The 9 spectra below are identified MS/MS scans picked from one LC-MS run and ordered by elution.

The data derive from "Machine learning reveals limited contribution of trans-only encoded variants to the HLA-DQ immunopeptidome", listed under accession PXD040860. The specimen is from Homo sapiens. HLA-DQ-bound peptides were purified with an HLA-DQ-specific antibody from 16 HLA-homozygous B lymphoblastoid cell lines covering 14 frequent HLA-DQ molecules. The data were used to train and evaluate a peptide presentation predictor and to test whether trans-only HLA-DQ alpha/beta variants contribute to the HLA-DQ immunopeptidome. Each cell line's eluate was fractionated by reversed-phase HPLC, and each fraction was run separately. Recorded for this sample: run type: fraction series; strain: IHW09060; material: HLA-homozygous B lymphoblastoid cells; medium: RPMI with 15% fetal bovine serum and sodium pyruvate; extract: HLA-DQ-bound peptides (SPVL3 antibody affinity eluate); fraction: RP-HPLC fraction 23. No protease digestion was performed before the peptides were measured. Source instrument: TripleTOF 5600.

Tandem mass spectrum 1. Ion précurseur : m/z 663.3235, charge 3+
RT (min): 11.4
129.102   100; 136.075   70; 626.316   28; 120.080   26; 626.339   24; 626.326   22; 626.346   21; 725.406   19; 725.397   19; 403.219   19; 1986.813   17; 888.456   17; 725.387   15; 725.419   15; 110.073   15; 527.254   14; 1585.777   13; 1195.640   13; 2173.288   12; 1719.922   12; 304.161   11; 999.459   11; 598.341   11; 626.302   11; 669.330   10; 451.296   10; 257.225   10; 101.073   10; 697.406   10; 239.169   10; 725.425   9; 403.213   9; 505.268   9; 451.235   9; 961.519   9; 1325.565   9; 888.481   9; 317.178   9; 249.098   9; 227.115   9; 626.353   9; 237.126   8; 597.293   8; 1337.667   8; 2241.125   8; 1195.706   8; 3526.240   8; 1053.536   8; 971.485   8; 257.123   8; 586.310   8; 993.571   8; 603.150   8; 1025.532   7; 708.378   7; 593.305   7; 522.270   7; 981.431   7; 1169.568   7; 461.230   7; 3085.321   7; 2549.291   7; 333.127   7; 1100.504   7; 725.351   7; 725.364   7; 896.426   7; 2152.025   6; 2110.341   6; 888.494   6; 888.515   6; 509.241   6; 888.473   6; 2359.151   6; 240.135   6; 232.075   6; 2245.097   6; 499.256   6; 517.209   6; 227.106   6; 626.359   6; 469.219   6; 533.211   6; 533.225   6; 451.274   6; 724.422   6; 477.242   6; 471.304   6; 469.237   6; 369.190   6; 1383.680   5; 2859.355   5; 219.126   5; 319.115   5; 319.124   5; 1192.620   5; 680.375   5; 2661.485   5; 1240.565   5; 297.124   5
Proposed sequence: VPRSGEVYTCQVEHPSVT
Probability correct: 90%
Peaks accounted for: 101.073 immonium Q, 110.073 immonium H, 136.075 immonium Y, 240.135 b5-H2O²⁺, 333.127 int(TCQ), 403.219 y4, 522.270 y5-H2O, 527.254 int(PRSGE), 626.326 b6, 669.330 y6, 697.406 a7, 708.378 b7-NH3, 725.397 b7, 888.456 b8, 971.485 b9-H2O, 981.431 y9-H2O, 999.459 y9, 1100.504 y10

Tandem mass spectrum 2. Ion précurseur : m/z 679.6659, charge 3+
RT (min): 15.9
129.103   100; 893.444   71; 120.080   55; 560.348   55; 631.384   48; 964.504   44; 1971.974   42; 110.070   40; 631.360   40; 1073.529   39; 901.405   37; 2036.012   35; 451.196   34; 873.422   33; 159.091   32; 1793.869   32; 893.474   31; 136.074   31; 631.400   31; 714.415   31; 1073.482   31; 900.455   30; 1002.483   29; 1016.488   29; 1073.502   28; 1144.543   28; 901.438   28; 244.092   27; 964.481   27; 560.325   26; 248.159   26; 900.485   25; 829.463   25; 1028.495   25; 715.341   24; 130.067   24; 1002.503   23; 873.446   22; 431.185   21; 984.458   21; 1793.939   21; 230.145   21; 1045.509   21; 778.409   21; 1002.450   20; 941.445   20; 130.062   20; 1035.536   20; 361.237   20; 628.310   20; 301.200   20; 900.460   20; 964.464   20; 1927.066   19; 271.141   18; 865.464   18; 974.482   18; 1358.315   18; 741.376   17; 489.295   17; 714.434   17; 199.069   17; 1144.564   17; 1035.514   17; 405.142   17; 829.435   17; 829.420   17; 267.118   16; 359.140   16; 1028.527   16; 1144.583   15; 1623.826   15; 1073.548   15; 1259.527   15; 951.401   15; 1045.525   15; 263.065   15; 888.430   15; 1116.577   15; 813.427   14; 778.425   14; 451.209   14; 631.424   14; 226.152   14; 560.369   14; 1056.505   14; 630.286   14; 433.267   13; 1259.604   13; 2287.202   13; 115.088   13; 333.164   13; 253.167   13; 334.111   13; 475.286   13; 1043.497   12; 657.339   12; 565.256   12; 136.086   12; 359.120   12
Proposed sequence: NEDLRSWTAADM[+15.9949]AAQITK
Probability correct: 99%
Peaks accounted for: 129.103 y1-H2O, 159.091 immonium W, 230.145 y2-H2O, 244.092 b2, 248.159 y2, 271.141 int(AAQ), 334.111 int(ADM[+15.9949]), 359.120 b3, 361.237 y3, 405.142 int(AADM[+15.9949]), 451.209 b7²⁺, 489.295 y4, 560.348 y5, 628.310 b5, 630.286 b11²⁺, 631.384 y6, 714.415 y7-CH4SO, 715.341 b6, 778.409 y7, 829.435 y8-CH4SO, 873.422 a7, 888.430 y16-H2O²⁺, 893.444 y8, 900.485 y9-CH4SO, 901.405 b7, 964.481 y9, 974.482 a8, 984.458 b8-H2O, 1002.450 b8, 1035.514 y10, 1045.509 a9, 1056.505 b9-NH3, 1073.502 b9, 1144.543 b10, 1259.527 b11, 1793.869 y16

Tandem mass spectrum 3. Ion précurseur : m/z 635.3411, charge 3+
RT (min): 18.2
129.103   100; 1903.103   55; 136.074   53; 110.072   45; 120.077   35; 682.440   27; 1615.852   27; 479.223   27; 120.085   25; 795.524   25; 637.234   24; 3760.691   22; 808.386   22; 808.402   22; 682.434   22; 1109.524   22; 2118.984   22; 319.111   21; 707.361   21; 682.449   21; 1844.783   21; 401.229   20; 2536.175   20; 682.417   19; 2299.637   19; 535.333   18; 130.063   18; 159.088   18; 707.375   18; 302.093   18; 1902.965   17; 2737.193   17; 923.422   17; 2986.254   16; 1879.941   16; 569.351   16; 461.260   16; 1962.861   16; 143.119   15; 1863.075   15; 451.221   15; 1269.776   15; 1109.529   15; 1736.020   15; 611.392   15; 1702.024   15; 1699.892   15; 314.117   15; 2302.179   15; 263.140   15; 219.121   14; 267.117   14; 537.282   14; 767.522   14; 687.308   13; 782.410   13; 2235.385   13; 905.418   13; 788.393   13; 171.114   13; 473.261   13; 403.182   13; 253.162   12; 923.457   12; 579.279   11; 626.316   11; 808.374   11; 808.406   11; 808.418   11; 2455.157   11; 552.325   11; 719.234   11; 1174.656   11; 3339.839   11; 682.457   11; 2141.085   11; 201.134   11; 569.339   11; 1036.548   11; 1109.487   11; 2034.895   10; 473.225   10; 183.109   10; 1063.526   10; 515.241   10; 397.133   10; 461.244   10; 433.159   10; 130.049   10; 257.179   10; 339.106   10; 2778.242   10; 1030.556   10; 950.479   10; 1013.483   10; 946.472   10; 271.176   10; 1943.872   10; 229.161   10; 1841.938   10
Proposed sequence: KRVNLAIWDTAGQERF
Probability correct: 90%
Peaks accounted for: 451.221 y3, 579.279 y4, 611.392 b5, 682.434 b6, 707.361 y6, 767.522 a7, 795.524 b7, 808.402 y7, 905.418 y8-H2O, 923.422 y8, 1109.487 y9

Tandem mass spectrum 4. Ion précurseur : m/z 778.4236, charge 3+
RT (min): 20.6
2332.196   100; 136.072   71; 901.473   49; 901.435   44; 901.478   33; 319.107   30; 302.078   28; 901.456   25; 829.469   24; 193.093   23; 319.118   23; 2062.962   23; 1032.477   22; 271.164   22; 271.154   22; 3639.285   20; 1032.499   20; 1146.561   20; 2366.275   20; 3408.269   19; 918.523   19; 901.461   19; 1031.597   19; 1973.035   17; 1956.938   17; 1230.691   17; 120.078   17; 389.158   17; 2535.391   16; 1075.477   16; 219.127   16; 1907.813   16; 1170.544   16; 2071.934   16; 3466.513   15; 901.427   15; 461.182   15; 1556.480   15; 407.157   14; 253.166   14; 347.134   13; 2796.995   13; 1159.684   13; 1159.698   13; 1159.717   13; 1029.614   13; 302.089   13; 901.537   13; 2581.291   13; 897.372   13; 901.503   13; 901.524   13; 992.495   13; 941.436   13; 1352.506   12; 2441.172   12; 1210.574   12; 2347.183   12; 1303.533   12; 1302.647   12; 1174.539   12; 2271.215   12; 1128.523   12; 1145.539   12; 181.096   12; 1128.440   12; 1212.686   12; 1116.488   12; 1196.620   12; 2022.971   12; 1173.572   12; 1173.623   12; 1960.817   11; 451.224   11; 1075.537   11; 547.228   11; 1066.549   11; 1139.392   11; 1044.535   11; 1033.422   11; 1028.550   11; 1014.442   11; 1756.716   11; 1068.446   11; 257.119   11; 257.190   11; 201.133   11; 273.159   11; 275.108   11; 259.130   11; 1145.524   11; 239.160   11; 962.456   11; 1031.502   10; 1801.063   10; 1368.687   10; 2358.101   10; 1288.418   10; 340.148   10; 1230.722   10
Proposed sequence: LRSWTAADMAAQITKRKWEA
Probability correct: 90%
Peaks accounted for: 253.166 b2-NH3, 451.224 b8²⁺, 901.456 b8, 901.478 y7-NH3, 918.523 y7, 1014.442 b9-H2O, 1031.597 y8, 1032.499 b9, 1146.561 a11, 1159.684 y9, 1174.539 b11, 1212.686 y10-H2O, 1230.691 y10, 1302.647 b12

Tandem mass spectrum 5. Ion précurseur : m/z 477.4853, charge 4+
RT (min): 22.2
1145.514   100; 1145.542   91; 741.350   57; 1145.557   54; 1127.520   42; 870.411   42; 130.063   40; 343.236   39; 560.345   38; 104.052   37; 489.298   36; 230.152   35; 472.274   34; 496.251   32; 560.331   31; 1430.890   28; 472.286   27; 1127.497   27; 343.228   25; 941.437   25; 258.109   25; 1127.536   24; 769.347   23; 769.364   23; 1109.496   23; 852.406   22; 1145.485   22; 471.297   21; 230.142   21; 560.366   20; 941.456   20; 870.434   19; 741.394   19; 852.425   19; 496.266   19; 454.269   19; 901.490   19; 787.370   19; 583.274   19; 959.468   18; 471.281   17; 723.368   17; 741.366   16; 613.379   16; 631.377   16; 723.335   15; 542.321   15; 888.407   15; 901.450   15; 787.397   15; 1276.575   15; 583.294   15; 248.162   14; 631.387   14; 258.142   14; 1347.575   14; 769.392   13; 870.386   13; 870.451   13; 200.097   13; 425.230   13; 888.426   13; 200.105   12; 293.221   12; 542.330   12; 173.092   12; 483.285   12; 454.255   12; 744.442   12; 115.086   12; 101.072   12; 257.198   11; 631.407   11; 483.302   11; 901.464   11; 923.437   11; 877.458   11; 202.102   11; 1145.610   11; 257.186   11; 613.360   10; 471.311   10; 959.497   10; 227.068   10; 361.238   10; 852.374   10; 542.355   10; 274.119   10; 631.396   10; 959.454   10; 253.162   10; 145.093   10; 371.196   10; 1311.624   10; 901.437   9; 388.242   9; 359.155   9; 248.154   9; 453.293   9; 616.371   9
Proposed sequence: EDLRSWTAADMAAQITK
Probability correct: 90%
Peaks accounted for: 101.072 immonium Q, 104.052 immonium M, 227.068 b2-H2O, 230.152 y2-H2O, 248.162 y2, 258.109 int(AAD), 274.119 int(MAA), 343.236 y3-H2O, 359.155 int(TAAD), 361.238 y3, 471.297 y4-H2O, 472.274 y4-NH3, 489.298 y4, 496.251 b4-H2O, 542.330 y5-H2O, 560.345 y5, 583.274 b5-H2O, 613.360 y6-H2O, 631.377 y6, 769.364 b6-H2O, 787.370 b6, 870.411 b7-H2O, 877.458 y8, 888.426 b7, 941.456 b8-H2O, 959.454 b8, 1127.520 b10-H2O, 1145.514 b10, 1276.575 b11, 1347.575 b12

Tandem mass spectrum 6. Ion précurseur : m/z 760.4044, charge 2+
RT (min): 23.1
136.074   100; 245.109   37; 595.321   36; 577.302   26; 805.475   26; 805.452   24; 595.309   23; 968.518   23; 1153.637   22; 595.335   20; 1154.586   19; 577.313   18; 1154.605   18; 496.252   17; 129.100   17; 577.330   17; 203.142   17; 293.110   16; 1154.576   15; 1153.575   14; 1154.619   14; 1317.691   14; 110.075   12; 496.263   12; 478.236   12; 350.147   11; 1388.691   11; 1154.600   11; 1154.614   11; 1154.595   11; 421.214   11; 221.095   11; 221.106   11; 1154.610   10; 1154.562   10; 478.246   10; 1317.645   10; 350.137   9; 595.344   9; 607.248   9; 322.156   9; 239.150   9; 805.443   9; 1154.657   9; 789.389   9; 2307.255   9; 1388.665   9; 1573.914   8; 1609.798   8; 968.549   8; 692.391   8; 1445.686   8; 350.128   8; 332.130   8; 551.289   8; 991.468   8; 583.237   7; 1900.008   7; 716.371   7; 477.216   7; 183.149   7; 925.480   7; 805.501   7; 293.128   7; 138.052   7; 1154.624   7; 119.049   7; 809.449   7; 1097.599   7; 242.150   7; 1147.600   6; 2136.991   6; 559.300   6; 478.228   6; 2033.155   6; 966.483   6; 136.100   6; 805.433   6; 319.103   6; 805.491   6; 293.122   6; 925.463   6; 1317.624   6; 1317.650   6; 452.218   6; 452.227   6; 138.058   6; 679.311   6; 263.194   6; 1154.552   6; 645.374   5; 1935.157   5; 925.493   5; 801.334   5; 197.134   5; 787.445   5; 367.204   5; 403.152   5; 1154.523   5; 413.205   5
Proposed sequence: GVTHTVPIYEGYAL
Probability correct: 99%
Peaks accounted for: 129.100 a2, 136.074 immonium Y, 203.142 y2, 332.130 int(YEG-H2O), 350.137 int(YEG), 478.236 b5-H2O, 496.252 b5, 577.313 b6-H2O, 595.321 b6, 692.391 b7, 787.445 b8-H2O, 805.452 b8, 925.463 y8, 968.518 b9, 1154.586 b11, 1317.645 b12, 1388.691 b13

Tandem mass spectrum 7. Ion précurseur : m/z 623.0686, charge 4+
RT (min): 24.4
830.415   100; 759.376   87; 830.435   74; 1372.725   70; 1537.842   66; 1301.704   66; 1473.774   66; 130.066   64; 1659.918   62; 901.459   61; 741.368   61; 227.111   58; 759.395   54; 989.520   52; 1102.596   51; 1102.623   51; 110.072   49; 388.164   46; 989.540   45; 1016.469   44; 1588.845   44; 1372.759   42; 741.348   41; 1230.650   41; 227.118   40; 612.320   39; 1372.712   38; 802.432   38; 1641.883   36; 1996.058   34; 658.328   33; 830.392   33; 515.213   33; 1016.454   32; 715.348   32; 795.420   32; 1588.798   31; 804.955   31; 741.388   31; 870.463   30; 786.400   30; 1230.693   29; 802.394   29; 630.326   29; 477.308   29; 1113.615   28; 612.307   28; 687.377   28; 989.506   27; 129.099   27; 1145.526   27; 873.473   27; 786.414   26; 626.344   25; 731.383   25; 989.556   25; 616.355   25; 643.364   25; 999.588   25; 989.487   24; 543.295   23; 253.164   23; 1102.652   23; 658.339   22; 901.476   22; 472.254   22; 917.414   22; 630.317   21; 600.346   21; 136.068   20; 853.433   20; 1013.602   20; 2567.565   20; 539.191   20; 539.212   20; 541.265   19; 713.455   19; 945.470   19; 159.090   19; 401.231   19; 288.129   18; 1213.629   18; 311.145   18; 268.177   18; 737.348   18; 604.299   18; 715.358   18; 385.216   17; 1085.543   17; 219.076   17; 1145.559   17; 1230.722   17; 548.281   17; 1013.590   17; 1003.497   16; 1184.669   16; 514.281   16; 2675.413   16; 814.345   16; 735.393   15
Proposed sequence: DLRSWTAADTAAQITQRKWEAA
Probability correct: 99%
Peaks accounted for: 159.090 immonium W, 385.216 b3, 472.254 b4, 543.295 y9-NH3²⁺, 604.299 y5, 630.317 b12²⁺, 630.326 a5, 658.328 b5, 731.383 a6, 741.368 b6-H2O, 759.376 b6, 786.400 y14-NH3²⁺, 830.415 b7, 830.435 y15²⁺, 870.463 y7-H2O, 901.459 b8, 989.520 y8, 1016.469 b9, 1085.543 y9-NH3, 1102.596 y9, 1213.629 y10-NH3, 1230.650 y10, 1301.704 y11, 1372.725 y12, 1473.774 y13, 1588.798 y14, 1996.058 b18-H2O

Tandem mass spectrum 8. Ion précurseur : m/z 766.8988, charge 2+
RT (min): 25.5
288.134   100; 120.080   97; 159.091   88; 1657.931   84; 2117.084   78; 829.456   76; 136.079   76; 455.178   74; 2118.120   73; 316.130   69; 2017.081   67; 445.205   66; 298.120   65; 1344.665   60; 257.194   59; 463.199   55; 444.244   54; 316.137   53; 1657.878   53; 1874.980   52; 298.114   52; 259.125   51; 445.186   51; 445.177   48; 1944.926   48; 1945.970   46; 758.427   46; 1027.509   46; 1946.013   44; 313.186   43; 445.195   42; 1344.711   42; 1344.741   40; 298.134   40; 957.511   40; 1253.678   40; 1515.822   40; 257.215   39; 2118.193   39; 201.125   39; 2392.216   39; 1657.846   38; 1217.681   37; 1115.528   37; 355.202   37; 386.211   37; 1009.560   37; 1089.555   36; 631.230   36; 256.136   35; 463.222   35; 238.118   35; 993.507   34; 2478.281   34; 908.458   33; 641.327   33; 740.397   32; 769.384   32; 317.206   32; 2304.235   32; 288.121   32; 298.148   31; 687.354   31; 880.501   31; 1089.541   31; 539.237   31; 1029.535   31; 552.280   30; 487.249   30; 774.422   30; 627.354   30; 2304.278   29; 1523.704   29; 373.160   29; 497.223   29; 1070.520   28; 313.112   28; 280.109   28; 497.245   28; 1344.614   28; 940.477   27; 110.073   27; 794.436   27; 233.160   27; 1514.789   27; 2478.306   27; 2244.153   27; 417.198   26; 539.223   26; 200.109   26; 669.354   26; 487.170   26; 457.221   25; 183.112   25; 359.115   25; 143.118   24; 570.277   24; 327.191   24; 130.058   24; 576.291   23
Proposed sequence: EWFLQAAKDPSAVA
Probability correct: 99%
Peaks accounted for: 120.080 immonium F, 159.091 immonium W, 288.134 a2, 298.120 b2-H2O, 313.186 int(LQA), 316.130 b2, 355.202 int(PSAV), 386.211 int(AAKD), 444.244 y5, 445.186 b3-H2O, 463.199 b3, 576.291 b4, 669.354 y7-H2O, 687.354 y7, 740.397 y8-H2O, 758.427 y8, 829.456 y9, 940.477 y10-NH3, 957.511 y10, 1089.541 b9, 1217.681 y12, 1344.665 b12

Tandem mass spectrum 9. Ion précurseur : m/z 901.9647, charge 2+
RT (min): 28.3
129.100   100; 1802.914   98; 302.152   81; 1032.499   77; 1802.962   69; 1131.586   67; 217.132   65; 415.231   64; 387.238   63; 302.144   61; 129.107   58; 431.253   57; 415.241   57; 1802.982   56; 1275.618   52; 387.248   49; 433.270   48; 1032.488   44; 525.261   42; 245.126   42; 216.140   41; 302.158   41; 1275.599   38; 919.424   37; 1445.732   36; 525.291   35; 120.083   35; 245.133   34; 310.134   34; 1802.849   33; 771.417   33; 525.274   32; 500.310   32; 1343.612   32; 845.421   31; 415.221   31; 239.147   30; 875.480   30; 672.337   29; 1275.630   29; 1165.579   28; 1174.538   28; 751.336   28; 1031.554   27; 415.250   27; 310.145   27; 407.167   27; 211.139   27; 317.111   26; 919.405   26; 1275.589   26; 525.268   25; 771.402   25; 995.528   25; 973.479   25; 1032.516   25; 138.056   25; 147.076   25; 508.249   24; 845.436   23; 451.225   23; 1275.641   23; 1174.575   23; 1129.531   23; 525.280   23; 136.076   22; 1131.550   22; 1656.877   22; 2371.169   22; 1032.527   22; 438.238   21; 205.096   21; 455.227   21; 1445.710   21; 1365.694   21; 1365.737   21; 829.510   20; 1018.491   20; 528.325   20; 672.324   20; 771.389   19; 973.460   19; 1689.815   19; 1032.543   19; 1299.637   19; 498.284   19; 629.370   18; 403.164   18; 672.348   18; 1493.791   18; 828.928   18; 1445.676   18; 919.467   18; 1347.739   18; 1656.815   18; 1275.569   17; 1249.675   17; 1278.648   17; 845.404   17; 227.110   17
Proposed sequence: IPFGITSNSDVFSKYQ
Probability correct: 99%
Peaks accounted for: 120.083 immonium F, 136.076 immonium Y, 147.076 y1, 211.139 b2, 302.152 int(PFG), 310.145 y2, 317.111 int(NSD), 387.238 a4, 415.231 b4, 438.238 y3, 508.249 y4-NH3, 525.268 y4, 528.325 b5, 629.370 b6, 672.337 y5, 771.402 y6, 828.928 b15²⁺, 845.404 y15²⁺, 973.460 y8, 1032.499 b10, 1131.586 b11, 1174.538 y10, 1275.589 y11, 1278.648 b12, 1365.694 b13, 1445.676 y13, 1493.791 b14, 1656.815 b15, 1689.815 y15, 1802.914 precursor